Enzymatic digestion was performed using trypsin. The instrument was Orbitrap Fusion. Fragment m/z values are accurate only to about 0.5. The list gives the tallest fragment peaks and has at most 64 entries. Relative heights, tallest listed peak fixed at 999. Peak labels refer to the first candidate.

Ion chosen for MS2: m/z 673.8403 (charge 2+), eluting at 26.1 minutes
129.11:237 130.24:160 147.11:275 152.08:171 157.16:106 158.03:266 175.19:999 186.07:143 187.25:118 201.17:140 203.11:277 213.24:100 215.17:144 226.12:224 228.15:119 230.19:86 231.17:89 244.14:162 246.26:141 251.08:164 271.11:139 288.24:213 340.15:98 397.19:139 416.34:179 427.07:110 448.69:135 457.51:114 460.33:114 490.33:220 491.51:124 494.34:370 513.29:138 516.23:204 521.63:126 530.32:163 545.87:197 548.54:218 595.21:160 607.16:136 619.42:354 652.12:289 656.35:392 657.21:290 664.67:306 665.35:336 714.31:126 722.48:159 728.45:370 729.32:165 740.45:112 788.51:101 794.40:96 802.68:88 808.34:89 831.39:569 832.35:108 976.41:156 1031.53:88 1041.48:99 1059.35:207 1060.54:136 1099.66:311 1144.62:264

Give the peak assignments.
mz,ion
175.19,y1
288.24,y2
490.33,y4
619.42,y5
831.39,y7
416.34,y7^2
494.34,y8^2
231.17,b2
516.23,b4
728.45,b6
1059.35,b9
157.16,y1-H2O
158.03,y1-NH3
271.11,y2-NH3
213.24,b2-H2O
1041.48,b9-H2O
203.11,a2
664.67,precursor-H2O^2
729.32,b6 iso1
832.35,y7 iso1
1060.54,b9 iso1

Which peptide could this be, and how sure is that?
MVERPDETTIR (0.99)